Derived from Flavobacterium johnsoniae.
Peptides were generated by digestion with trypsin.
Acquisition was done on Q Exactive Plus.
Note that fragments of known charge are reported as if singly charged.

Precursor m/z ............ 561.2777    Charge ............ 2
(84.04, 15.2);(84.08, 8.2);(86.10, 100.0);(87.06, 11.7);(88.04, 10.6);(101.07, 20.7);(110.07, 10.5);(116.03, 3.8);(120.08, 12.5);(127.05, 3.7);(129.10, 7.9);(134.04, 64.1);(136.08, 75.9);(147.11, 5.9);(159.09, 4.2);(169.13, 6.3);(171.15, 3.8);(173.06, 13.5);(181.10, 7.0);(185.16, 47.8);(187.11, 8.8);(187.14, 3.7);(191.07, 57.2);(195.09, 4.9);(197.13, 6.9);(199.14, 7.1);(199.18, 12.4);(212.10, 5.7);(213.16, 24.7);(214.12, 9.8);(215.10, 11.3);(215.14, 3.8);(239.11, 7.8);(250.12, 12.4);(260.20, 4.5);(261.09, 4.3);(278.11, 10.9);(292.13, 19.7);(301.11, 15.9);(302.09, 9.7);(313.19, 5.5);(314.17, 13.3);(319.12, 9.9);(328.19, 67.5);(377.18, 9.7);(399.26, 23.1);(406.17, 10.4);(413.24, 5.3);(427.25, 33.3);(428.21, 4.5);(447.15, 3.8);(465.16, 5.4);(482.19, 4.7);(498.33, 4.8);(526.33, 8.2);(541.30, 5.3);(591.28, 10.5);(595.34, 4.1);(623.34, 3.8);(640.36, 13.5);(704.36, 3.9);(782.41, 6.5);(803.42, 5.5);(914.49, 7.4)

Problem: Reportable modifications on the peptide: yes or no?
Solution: No modifications to list.

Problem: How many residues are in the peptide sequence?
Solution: A total of 10 residues.

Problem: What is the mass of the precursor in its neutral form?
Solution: By the relation M = (m/z − 1.00728) × 2, M is 1120.541 Da.

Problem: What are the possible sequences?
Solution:
#1 VLDVVNYQGD, 99%

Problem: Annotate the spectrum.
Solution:
134.04 y1
191.07 y2
319.12 y3
482.19 y4
213.16 b2
328.19 b3
427.25 b4
526.33 b5
640.36 b6
803.42 b7
116.03 y1-H2O
173.06 y2-H2O
301.11 y3-H2O
302.09 y3-NH3
465.16 y4-NH3
623.34 b6-NH3
185.16 a2
399.26 a4
498.33 a5
171.15 internal VV-CO
187.11 internal DV-CO
199.14 internal VV
214.12 internal VN
215.10 internal DV
250.12 internal NY-CO
278.11 internal NY
292.13 internal YQ
313.19 internal VVN
314.17 internal DVV
377.18 internal VNY
406.17 internal NYQ
428.21 internal DVVN
84.04 imm. Q-NH3
86.10 imm. L/I
87.06 imm. N
88.04 imm. D
101.07 imm. Q
136.08 imm. Y

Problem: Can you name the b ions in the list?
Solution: b2, b3, b4, b5, b6 and b7.